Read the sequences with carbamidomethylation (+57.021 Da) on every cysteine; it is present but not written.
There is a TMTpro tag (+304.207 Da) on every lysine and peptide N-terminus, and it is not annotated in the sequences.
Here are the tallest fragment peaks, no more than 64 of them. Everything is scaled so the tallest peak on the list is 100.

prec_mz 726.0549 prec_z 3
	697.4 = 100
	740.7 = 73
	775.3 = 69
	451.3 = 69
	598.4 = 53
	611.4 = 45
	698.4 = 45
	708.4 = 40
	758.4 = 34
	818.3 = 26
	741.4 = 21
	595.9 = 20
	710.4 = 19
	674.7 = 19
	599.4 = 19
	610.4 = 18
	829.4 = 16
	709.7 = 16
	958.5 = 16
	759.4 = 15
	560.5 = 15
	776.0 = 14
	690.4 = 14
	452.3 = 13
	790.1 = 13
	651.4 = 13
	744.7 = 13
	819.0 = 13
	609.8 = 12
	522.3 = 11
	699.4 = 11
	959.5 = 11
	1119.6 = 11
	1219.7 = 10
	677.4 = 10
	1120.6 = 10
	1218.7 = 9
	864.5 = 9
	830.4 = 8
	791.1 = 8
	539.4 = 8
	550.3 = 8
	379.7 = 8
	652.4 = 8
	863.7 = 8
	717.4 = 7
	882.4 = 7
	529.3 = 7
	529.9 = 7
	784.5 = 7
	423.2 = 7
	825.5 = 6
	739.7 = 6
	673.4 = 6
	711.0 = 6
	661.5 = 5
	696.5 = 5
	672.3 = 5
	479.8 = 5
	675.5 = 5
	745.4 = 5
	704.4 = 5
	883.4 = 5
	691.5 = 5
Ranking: {"NMFPPN[+0.9840]LVEACFK": "75%", "N[+0.9840]MFPPNLVEACFK": "15%"}
Observed mass: 2175.143 Da
Peak labels under the best match: {"y3++": 379.7, "y1+": 451.3, "y1+ isotope": 452.3, "y5++": 479.8, "a2+": 522.3, "y6++": 529.3, "b2+": 550.3, "b7++": 560.5, "y2+": 598.4, "y2+ isotope": 599.4, "b8++": 609.8, "b9++": 674.7, "b3+": 697.4, "b3+ isotope": 698.4, "b10++": 710.4, "y10++": 740.7, "y3+": 758.4, "y3+ isotope": 759.4, "b11++": 790.1, "y4+": 829.4, "y4+ isotope": 830.4, "y5+": 958.5, "y5+ isotope": 959.5, "b7+": 1119.6, "b7+ isotope": 1120.6, "b8+": 1218.7}

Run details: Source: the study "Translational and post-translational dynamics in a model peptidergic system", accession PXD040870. The biological source of the sample is Rattus norvegicus. Tissue lysed, trypsin digested, TMTpro 16-plex labelled and pooled; high pH reversed-phase fractionation (20 fractions) or TiO2/FeNTA phosphopeptide enrichment; nano-LC Orbitrap Fusion Lumos, SPS-MS3. Sample conditions: strain: Sprague Dawley; material: supraoptic nucleus (neuronal cell bodies); group: treatments mixed within TMT plex: control and 48 h water deprivation; fraction: 12. Cleavage enzyme: trypsin. Instrument: Orbitrap Fusion Lumos (fragmentation by CID). Fragment m/z values are accurate only to about 0.5.